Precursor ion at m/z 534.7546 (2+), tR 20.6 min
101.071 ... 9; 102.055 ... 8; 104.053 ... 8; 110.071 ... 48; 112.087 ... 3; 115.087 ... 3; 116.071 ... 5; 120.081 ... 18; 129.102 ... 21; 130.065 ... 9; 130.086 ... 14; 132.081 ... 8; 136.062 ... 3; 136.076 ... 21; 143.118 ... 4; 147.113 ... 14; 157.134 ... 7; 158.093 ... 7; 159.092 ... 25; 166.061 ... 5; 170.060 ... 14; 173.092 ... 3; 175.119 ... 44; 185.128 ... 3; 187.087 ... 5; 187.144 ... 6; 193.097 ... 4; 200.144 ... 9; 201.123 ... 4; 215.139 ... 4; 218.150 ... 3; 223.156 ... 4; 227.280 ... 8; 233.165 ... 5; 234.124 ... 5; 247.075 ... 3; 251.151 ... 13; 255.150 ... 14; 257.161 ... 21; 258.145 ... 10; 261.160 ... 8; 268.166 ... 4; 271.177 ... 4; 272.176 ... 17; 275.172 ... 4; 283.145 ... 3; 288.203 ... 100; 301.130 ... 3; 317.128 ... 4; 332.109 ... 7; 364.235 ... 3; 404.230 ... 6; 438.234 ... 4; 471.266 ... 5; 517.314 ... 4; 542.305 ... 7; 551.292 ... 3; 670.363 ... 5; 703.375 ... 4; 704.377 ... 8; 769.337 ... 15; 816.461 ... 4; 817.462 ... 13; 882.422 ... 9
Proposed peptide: WLSEDYQK
Probability: 90%
Mods: none | Bond coverage: 5 of 7 | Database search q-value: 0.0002 | Measured neutral mass: 1067.495 Da | Termini: one end was not made by the enzyme | Order not fixed by the main ion series: S3-D5
Peaks accounted for:
m/z 147.113: y1 +K
m/z 275.172: y2 +Q
m/z 438.234: y3 +Y
m/z 769.337: y6 +SED
m/z 882.422: y7 +L
m/z 129.102: y1-H2O
m/z 130.086: y1-NH3
m/z 257.161: y2-H2O
m/z 258.145: y2-NH3
m/z 272.176: a2
m/z 332.109: int. SED
m/z 101.071: immonium Q
m/z 102.055: immonium E
m/z 136.076: immonium Y
m/z 159.092: immonium W

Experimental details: Digestion: trypsin. Fragmentation: HCD.